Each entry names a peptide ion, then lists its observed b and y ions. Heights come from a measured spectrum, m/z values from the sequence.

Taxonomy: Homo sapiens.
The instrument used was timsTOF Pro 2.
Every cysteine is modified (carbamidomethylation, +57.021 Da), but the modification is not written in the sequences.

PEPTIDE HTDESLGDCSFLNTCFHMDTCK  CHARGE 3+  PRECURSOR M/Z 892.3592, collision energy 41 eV
-----
408.191:46 y3
428.178:45 b8²⁺
483.183:25 b4
523.218:47 y4
549.712:100 y8²⁺
570.215:43 b5
654.259:64 y5
683.299:28 b6
740.321:28 b7
789.330:50 b14²⁺
791.317:41 y6
855.348:58 b8
910.865:36 y14²⁺
938.386:30 y7
996.889:39 y16²⁺
1096.947:30 y18²⁺
1102.411:55 b10
1134.443:38 b19²⁺
1218.982:33 y20²⁺
1269.506:58 y21²⁺
1313.507:35 y10
1362.563:32 b12
-----

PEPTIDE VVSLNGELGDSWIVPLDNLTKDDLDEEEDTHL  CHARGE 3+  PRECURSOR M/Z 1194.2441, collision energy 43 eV
-----
370.208:16 y3
485.235:44 y4
812.451:40 b8
987.390:34 y8
1056.484:28 y18²⁺
1106.019:100 y19²⁺
1162.561:20 y20²⁺
1330.528:32 y11
1441.682:48 y25²⁺
1591.736:53 y28²⁺
-----

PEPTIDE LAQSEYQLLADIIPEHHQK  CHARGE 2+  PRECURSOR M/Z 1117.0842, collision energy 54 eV
-----
400.219:100 b4
412.230:73 y3
529.262:31 b5
549.289:64 y4
678.332:64 y5
692.325:56 b6
775.385:86 y6
820.384:15 b7
888.469:50 y7
933.468:60 b8
1001.553:34 y8
1116.580:53 y9
1117.589:93 b10
1187.617:63 y10
1300.701:58 y11
1458.784:42 b13
1541.844:46 y13
-----

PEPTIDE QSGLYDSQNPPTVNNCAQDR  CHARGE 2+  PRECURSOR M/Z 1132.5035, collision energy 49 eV
-----
386.203:47 b4
549.267:47 b5
649.272:32 y5
751.326:29 b7
763.315:100 y6
877.358:95 y7
879.384:43 b8
976.427:28 y8
993.427:47 b9
1174.527:60 y10
1187.533:53 b11
1271.580:48 y11
1387.649:9 b13
-----

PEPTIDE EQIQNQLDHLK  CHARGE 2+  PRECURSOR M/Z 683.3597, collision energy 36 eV
-----
260.197:65 y2
371.193:62 b3
397.256:33 y3
512.283:100 y4
625.367:36 y5
753.425:46 y6
867.468:57 y7
995.527:34 y8
1108.611:66 y9
-----

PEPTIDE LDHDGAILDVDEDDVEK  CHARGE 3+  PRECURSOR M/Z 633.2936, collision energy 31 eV
-----
276.155:42 y2
366.177:44 b3
474.711:69 y8²⁺
481.204:32 b4
538.226:37 b5
605.278:27 y5
609.263:59 b6
722.347:100 b7
734.320:68 y6
835.431:37 b8
849.347:88 y7
948.416:59 y8
950.458:59 b9
1049.526:74 b10
1063.443:67 y9
1176.527:32 y10
-----

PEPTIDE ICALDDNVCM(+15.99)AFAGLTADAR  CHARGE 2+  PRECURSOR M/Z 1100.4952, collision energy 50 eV
-----
274.122:25 b2
345.159:56 b3
432.220:47 y4
458.243:27 b4
533.268:65 y5
573.270:48 b5
688.297:76 b6
703.373:56 y7
774.410:67 y8
802.340:100 b7
901.408:41 b8
921.479:63 y9
992.516:41 y10
1061.439:19 b9
1139.551:48 y11
1279.512:39 b11
1299.582:58 y12
-----

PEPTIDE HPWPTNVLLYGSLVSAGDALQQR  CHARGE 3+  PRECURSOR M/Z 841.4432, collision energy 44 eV
-----
431.236:66 y3
473.241:61 y9²⁺
529.793:95 b9²⁺
544.320:63 y4
611.324:83 b10²⁺
615.357:40 y5
619.299:66 b5
639.835:5 b11²⁺
651.344:45 y13²⁺
733.342:42 b6
787.406:59 y7
832.410:71 b7
858.443:37 y8
945.475:47 y9
945.494:100 b8
1044.543:25 y10
1058.578:45 b9
1157.627:39 y11
1221.641:26 b10
1478.779:60 b13
-----

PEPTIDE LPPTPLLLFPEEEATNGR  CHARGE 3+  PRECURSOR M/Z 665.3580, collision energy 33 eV
-----
447.231:47 y4
501.728:97 y9²⁺
518.268:6 y5
575.262:92 y10²⁺
619.381:58 b6
647.311:59 y6
732.465:100 b7
776.353:29 y7
845.549:51 b8
905.396:32 y8
992.618:60 b9
1002.449:62 y9
1089.671:16 b10
1218.713:51 b11
-----